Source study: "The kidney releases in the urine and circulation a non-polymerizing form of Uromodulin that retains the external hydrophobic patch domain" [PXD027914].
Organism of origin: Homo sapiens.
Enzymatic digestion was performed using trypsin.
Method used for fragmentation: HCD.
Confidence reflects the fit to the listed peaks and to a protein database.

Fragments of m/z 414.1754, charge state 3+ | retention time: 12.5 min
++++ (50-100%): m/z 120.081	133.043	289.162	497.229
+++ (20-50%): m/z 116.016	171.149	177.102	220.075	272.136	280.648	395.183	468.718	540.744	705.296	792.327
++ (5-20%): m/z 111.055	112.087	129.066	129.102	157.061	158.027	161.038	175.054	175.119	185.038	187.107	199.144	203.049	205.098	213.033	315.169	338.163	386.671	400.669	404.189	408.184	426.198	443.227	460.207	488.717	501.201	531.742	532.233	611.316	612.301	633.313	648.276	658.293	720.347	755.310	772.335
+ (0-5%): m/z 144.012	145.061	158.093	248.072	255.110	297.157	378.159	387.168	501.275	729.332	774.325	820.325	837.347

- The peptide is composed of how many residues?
  Number of residues: 10.

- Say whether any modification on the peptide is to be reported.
  Yes, namely carbamidomethylation on C1.

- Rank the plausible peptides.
  - C(+57.02)SGFNDRDNR (0.99)

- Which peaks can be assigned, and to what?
  112.087 -> imm(R-NH3), 120.081 -> imm(F), 133.043 -> a1, 145.061 -> internal SG, 158.093 -> y1-NH3, 175.119 -> y1, 177.102 -> internal GF-CO, 205.098 -> internal GF, 220.075 -> a2, 248.072 -> b2, 272.136 -> y2-NH3, 280.648 -> y4 2+, 289.162 -> y2, 338.163 -> y5 2+, 386.671 -> y6-NH3 2+, 395.183 -> y6 2+, 404.189 -> y3, 460.207 -> y7-NH3 2+, 468.718 -> y7 2+, 488.717 -> y8-NH3 2+, 497.229 -> y8 2+, 531.742 -> y9-H2O 2+, 532.233 -> y9-NH3 2+, 540.744 -> y9 2+, 658.293 -> y5-NH3, 772.335 -> y6-NH3

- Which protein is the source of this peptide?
  Uromodulin (UMOD, P07911), residues 366 to 375.